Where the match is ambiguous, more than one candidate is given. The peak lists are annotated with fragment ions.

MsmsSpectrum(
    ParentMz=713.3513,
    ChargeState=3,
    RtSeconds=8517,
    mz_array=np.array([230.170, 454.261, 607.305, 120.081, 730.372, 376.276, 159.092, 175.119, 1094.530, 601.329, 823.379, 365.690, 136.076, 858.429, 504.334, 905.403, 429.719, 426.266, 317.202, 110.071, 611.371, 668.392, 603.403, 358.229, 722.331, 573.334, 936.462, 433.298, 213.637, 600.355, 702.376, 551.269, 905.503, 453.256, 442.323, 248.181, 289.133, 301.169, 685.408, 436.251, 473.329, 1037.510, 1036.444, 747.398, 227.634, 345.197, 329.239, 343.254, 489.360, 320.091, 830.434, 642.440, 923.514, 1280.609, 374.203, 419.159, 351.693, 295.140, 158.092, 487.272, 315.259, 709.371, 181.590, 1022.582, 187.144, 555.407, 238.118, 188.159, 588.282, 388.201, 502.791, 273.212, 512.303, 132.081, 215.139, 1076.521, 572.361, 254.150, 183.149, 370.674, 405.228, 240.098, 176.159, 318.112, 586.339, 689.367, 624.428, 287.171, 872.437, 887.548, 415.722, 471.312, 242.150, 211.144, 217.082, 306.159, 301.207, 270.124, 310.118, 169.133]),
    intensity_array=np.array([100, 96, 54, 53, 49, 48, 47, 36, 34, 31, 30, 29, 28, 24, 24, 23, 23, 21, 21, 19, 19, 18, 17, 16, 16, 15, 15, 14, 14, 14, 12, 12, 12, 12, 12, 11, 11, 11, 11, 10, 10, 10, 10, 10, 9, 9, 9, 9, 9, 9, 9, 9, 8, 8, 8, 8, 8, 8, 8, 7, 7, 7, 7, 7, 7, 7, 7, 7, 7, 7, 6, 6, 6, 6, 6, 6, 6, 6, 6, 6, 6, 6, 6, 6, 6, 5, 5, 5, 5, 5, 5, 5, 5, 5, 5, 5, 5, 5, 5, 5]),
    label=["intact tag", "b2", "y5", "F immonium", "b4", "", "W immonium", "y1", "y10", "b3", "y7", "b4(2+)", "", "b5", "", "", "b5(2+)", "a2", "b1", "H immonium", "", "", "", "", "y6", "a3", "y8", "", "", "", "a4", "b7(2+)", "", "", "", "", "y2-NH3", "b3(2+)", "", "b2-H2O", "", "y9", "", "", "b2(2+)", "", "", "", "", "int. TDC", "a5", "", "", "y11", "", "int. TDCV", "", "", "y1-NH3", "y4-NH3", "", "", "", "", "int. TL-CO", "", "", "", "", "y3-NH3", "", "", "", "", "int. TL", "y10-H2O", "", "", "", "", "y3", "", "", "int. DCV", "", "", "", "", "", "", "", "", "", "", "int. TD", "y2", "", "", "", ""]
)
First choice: (+229.16)-SHFEQWGTLTDCVVMR
Posterior probability: 0.99
Monoisotopic mass: 2137.0288 Da | Error: +1.5 ppm | Intensity explained: 60%

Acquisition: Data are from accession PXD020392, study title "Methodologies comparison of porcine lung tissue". The biological source of the sample is Sus scrofa domesticus. The sample: material: lung tissue; tmt mix: control and hydrogen sulfide inhalation lung samples; fraction: fraction 4. Proteins were subjected to digestion with trypsin. Peptides were fragmented with HCD and the spectra were recorded on Orbitrap Fusion Lumos.